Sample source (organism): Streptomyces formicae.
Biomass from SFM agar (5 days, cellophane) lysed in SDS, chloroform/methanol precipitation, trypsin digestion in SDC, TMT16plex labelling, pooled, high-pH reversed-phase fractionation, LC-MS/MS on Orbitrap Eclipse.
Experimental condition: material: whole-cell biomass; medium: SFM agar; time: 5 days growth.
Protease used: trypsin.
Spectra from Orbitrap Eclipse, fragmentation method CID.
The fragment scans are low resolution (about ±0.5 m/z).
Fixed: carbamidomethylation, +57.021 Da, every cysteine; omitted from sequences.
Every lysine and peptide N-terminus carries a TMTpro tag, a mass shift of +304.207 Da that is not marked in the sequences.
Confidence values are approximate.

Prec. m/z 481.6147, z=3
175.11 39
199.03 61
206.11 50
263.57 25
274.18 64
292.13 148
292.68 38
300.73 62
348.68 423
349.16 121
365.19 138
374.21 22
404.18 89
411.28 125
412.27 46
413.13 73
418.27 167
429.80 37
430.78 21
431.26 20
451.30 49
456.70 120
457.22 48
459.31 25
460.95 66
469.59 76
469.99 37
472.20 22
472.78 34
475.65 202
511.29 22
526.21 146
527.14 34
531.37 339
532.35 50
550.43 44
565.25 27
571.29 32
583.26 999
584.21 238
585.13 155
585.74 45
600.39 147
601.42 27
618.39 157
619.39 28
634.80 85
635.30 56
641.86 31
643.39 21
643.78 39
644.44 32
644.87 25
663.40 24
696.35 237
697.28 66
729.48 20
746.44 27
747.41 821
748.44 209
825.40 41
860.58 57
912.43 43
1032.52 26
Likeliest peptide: LLSELGDHVR - 99%
PTMs: only the fixed ones | Chemical formula: C57[13C]7H108N16[15N]2O19 | Error: +0.6 ppm | Bonds covered: 9 of 9 | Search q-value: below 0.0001 | From protein: Signal transduction response regulator / Tetratricopeptide repeat-containing protein (KY5_3854c, A0A291QB55) | Species: Streptomyces formicae | Observed mass: 1441.822 Da | Order taken from the database: none
Marked peaks:
| m/z | ion |
|---|---|
| 175.11 | y1 |
| 206.11 | y3(2+) |
| 263.57 | y4(2+) |
| 274.18 | y2 |
| 292.13 | y5(2+) |
| 348.68 | y6(2+) |
| 404.18 | y7-H2O(2+) |
| 411.28 | y3 |
| 412.27 | y3 isotope |
| 413.13 | y7(2+) |
| 418.27 | b1 |
| 456.70 | y8(2+) |
| 459.31 | b6(2+) |
| 475.65 | precursor-H2O(3+) |
| 526.21 | y4 |
| 527.14 | y4 isotope |
| 531.37 | b2 |
| 532.35 | b2 isotope |
| 565.25 | y5-H2O |
| 583.26 | y5 |
| 584.21 | y5 isotope |
| 600.39 | b3-H2O |
| 601.42 | b3-H2O isotope |
| 618.39 | b3 |
| 619.39 | b3 isotope |
| 634.80 | b9(2+) |
| 696.35 | y6 |
| 697.28 | y6 isotope |
| 729.48 | b4-H2O |
| 747.41 | b4 |
| 748.44 | b4 isotope |
| 825.40 | y7 |
| 860.58 | b5 |
| 912.43 | y8 |
| 1032.52 | b7 |